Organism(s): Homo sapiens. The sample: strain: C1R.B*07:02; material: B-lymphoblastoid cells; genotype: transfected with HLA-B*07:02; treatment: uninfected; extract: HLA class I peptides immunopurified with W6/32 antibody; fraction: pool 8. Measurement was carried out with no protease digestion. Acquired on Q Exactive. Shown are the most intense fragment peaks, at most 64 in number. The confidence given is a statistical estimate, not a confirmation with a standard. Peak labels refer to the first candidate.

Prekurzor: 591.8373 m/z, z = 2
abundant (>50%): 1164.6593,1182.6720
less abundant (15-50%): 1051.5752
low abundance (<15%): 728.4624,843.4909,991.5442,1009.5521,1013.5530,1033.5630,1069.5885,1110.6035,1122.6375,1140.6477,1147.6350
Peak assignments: y5+ 728.4624; y6+ +D 843.4909; y8+ +PE 1069.5885; b8+ 1051.5752; b8-H2O+ 1033.5630; precursor+ 1182.6720
Ranked matches:
#1 IPEDQRRRL: high, 99%
Chemical formula: C49H87N19O15; Mass error: -2.4 ppm; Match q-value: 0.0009; Source protein: Chromodomain-helicase-DNA-binding protein 1 (CHD1, O14646); Location: 1047-1055; Taxon: Homo sapiens